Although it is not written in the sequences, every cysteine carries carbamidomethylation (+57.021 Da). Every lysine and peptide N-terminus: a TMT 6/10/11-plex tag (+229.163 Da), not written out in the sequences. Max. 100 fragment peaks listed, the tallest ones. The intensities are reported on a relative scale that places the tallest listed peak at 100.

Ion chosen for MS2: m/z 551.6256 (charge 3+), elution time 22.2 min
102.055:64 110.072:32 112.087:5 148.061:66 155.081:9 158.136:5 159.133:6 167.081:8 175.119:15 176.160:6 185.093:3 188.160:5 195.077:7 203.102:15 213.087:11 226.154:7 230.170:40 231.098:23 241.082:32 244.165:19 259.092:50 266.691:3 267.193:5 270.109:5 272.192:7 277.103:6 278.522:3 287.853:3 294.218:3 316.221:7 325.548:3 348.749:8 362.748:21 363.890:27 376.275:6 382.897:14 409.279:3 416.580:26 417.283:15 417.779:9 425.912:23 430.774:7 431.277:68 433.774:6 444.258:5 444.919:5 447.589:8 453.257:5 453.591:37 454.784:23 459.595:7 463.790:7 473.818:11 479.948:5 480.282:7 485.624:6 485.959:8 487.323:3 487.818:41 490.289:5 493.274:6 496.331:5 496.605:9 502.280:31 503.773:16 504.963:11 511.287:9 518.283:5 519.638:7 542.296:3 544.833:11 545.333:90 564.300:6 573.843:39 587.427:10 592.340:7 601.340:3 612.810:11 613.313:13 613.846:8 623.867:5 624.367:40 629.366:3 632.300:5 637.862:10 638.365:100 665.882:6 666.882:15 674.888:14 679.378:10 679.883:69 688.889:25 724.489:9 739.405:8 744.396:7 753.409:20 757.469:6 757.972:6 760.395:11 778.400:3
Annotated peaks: y1 148.061, y2 277.103, b1 587.427, b1++ 294.218, b2 724.489, b2++ 362.748, b3++ 431.277, b4++ 487.818, b5++ 545.333, b6++ 573.843, b7++ 638.365, b8++ 688.889, b9++ 753.409, y2-H2O 259.092, b7-H2O++ 629.366, b8-H2O++ 679.883, int(ET-CO) 203.102, int(ET-H2O) 213.087, int(ET) 231.098, immonium E 102.055, immonium H 110.072, whole tag 230.170
Top hit: KHHLDGETEE
Estimated probability: 99%
Mass error: -1.3 ppm | Explained intensity: 52% | Bonds covered: 9 of 9 | Source protein: Glutathione S-transferase Mu 1 (Gstm1, P10649) | Location: 83-92 | Taxon: Mus musculus | Stretches of unproven order: none

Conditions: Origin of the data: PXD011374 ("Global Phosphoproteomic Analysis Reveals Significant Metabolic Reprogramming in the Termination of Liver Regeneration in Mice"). Organism(s): Mus musculus. The study maps protein phosphorylation in mouse liver at day 5 after partial hepatectomy, the termination phase of liver regeneration. It compares this with control liver. Samples were TMT-labelled and pooled, fractionated by high-pH reverse-phase chromatography, and phosphopeptides were enriched before LC-MS/MS. Recorded for this sample: material: liver; extract: phosphopeptides (IMAC enrichment). The enzyme used for digestion was trypsin. Mass spectrometer: Q Exactive Plus. Fragmentation method: HCD.